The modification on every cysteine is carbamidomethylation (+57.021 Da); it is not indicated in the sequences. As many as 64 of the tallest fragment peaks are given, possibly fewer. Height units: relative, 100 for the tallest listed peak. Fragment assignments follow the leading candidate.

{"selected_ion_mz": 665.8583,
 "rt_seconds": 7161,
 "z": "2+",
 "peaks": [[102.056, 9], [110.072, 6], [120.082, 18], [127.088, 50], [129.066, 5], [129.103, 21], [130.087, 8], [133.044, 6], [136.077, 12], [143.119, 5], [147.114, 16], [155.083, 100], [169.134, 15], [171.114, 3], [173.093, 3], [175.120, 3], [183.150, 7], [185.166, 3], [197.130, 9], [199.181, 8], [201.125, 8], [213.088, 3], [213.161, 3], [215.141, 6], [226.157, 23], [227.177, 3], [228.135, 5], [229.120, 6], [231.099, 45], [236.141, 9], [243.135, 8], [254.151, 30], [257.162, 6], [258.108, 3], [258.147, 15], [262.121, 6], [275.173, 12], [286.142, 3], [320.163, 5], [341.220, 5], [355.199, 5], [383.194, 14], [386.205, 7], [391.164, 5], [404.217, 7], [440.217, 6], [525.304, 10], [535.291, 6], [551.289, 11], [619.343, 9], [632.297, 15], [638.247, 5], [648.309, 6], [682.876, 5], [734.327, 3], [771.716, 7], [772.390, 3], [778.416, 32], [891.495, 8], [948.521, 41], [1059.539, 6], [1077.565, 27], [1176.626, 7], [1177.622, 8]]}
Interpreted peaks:
m/z 102.06: imm(E)
m/z 120.08: imm(F)
m/z 127.09: a2
m/z 129.10: y1-H2O
m/z 130.09: y1-NH3
m/z 143.12: GI-CO internal
m/z 147.11: y1
m/z 155.08: b2
m/z 169.13: PV-CO internal
m/z 171.11: GI internal
m/z 197.13: PV internal
m/z 199.18: II-CO internal
m/z 201.13: VQ(deam)-CO internal
m/z 226.16: a3
m/z 227.18: II internal
m/z 228.14: IN internal
m/z 229.12: VQ(deam) internal
m/z 236.14: b3-H2O
m/z 254.15: b3
m/z 257.16: y2-H2O
m/z 258.11: EQ internal
m/z 258.15: y2-NH3
m/z 262.12: NF internal
m/z 275.17: y2
m/z 286.14: VQ(deam)G internal
m/z 341.22: IIN internal
m/z 355.20: a4
m/z 383.19: b4
m/z 386.21: y3-H2O
m/z 391.16: NFE internal
m/z 404.22: y3
m/z 440.22: b5
m/z 535.29: b6-H2O
m/z 551.29: y4
m/z 648.31: y5-NH3
m/z 778.42: y6
m/z 891.50: y7
m/z 948.52: y8
m/z 1077.57: y9
m/z 1176.63: y10
m/z 1177.62: y10 iso1
ID: GPVQ(deam)GIINFEQK, 0.99
Chemical formula: C60H95N15O19; Error: +6.9 ppm; Explained intensity: 77%; Backbone bonds with an ion: 9 of 11; Source protein: Superoxide dismutase [Cu-Zn] (SOD1, P00441); Protein's organism: Homo sapiens; Neutral mass: 1329.702 Da

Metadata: The sample was prepared from Homo sapiens. Sample details: method: Q Exactive, LC-MS/MS. Peptides were fragmented with HCD.